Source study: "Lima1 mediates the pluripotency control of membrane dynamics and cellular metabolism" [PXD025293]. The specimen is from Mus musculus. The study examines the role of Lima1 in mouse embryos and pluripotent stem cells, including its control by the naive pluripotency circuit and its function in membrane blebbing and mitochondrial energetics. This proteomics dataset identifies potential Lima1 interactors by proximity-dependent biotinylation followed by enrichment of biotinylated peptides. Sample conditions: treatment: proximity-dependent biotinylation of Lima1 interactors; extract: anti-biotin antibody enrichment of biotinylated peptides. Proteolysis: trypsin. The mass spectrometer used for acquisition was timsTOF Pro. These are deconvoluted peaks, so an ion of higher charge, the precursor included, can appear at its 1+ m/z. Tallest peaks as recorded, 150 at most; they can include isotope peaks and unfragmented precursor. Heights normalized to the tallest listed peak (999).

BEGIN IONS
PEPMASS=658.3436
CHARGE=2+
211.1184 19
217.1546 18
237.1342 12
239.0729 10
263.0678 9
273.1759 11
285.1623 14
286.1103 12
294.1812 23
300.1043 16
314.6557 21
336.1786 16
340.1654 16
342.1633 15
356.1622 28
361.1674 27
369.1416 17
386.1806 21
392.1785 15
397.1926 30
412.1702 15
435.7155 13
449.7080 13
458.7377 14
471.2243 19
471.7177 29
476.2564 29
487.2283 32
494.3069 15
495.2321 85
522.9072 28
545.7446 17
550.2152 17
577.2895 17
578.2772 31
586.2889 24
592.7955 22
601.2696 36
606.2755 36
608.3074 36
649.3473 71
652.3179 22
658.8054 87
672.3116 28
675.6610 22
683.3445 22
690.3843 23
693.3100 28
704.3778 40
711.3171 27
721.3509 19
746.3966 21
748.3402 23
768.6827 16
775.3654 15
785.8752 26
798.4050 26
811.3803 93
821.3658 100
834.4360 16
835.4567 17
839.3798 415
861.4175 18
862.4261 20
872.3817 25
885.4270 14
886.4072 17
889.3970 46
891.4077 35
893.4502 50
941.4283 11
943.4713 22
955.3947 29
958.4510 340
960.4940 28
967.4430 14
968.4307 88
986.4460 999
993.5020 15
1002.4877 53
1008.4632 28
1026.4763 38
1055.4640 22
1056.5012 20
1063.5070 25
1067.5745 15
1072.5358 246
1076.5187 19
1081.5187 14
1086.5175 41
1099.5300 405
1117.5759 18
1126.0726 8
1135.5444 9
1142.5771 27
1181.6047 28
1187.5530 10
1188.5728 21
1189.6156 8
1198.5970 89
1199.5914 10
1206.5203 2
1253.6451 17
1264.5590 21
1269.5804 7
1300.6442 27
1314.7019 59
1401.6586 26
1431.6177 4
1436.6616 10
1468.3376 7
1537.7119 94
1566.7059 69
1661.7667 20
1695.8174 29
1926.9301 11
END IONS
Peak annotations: 217.1546 y2 +VV, 386.1806 b3 +THF, 487.2283 b4 +T, 711.3171 b6 +HS, 356.1622 b6^2+, 839.3798 b7 +Q, 986.4460 b8 +F, 1099.5300 b9 +I, 1198.5970 b10 +V, 606.2755 b5-H2O, 693.3100 b6-H2O, 821.3658 b7-H2O, 968.4307 b8-H2O, 1081.5187 b9-H2O, 211.1184 a2, 811.3803 a7, 958.4510 a8, 1199.5914 b10 isotope
Candidate peptides:
1. THFTHSQFIVV [0.98]
Molecular formula: C62H90N16O16 | Calculated monoisotopic mass: 1314.6721 Da | Intensity explained: 51% | Bonds covered: 7 of 10 | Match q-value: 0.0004 | Residues the ladder does not order: T1-F3, H5-S6